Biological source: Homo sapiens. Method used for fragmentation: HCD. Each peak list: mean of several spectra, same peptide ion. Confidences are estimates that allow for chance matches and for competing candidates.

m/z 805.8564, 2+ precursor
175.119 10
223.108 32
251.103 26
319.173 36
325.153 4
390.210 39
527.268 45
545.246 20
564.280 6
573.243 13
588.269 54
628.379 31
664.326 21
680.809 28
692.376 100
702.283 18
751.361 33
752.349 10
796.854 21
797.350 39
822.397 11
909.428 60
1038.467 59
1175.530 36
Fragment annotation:
| m/z | ion |
|---|---|
| 175.12 | y1 +R |
| 319.17 | y3 +SG |
| 390.21 | y4 +A |
| 527.27 | y5 +H |
| 664.33 | y6 +H |
| 751.36 | y7 +S |
| 822.40 | y8 +A |
| 909.43 | y9 +S |
| 1038.47 | y10 +E |
| 1175.53 | y11 +H |
| 588.27 | y11^2 |
| 680.81 | y13^2 +GQ |
| 251.10 | b2 +SY |
| 573.24 | b5 +GQH |
| 702.28 | b6 +E |
| 223.11 | a2 |
| 545.25 | a5 |
| 796.85 | prec-H2O^2 |
| 797.35 | prec-NH3^2 |
Potential peptides:
- SYGQHESASHHASGR - near certain
Molecular formula: C65H95N25O24
Cleavages seen: 11 of 14
Source protein: Hornerin (HRNR, Q86YZ3)
Location: 866-880
Residues the ladder does not order: S1-Y2, G3-Q4, S13-G14